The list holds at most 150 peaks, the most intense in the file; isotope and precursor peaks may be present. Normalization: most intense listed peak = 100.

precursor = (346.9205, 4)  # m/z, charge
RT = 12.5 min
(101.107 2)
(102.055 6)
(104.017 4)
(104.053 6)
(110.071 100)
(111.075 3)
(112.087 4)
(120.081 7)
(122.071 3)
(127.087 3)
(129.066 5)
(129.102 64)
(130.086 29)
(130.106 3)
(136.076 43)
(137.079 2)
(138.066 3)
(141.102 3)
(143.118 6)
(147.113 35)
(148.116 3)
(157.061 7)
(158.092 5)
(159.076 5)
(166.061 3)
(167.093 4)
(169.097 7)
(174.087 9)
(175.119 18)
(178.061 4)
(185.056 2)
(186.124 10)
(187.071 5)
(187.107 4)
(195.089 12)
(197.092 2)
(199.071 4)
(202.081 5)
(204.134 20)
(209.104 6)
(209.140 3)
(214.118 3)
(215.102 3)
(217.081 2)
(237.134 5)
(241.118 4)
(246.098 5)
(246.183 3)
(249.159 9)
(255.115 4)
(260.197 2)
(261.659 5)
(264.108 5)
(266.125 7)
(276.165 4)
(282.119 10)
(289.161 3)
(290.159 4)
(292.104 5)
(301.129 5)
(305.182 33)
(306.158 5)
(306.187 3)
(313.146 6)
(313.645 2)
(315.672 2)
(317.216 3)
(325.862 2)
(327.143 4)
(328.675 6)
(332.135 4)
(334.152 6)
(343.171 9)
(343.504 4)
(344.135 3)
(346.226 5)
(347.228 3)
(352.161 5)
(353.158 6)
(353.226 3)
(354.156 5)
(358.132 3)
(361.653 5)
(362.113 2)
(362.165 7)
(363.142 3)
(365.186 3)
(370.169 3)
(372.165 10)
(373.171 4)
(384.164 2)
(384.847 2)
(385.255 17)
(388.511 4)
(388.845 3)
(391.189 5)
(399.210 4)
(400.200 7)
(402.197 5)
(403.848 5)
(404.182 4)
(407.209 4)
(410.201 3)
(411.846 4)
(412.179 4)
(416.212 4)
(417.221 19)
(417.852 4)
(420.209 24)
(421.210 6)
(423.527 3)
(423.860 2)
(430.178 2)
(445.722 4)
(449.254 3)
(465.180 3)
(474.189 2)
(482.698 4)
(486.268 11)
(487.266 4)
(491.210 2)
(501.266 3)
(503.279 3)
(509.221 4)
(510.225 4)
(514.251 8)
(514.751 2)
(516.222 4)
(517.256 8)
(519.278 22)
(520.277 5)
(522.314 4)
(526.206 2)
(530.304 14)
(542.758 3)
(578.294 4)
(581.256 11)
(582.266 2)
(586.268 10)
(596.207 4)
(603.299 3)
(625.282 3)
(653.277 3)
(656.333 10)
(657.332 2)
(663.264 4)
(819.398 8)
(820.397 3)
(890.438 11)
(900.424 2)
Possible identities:
#1 VNSGHAYHVDTGK	99%
Formula: C59H89N19O20 | Intensity explained: 60% | Backbone bonds with an ion: 11 of 12 | Protein: Heavy metal-binding protein HIP (MEDL_16679, A0A8S3R5F6) | Taxon: Mytilus edulis
Explained peaks: Imm-K (101.107), Imm-H (110.071), Imm-H 13C (111.075), y1-18 (129.102), y1-17 (130.086), y1-18 13C (130.106), Imm-Y (136.076), Imm-Y 13C (137.079), y1 (147.113), y1 13C (148.116), internal TG (159.076), internal GH-28 (167.093), internal NS-28 (174.087), a2 (186.124), y2-17 (187.107), internal GH (195.089), b2-17 (197.092), internal DT-18 (199.071), internal NS (202.081), y2 (204.134), internal HA (209.104), internal HV-28 (209.140), b2 (214.118), internal VD (215.102), internal DT (217.081), internal HV (237.134), internal SGH-18 (264.108), internal GHA (266.125), internal SGH (282.119), internal YH (301.129), y3 (305.182), y3 13C (306.187), y6^2 (328.675), y9^3 (343.171), y9^3 13C (343.504), internal HVD (352.161), internal SGHA (353.158), internal HAY (372.165), internal VDTG (373.171), y11^3 (391.189), internal YHV (400.200), y4-18 (402.197), y7^2 (410.201), y4 (420.209), y4 13C (421.210), y8^2 (445.722), y5-18 (501.266), internal HAYH (509.221), y9^2 (514.251), y9^2 13C (514.751), y5 (519.278), y5 13C (520.277), y10^2 (542.758), y6 (656.333), y6 13C (657.332), y7 (819.398), y7 13C (820.397), y8 (890.438)

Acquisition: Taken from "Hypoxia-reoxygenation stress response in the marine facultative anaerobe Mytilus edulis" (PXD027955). Taxon: Mytilus edulis. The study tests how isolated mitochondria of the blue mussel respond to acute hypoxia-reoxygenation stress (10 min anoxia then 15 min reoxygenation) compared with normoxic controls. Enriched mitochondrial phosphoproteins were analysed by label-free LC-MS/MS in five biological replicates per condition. The protease used was trypsin. Measured on Q Exactive.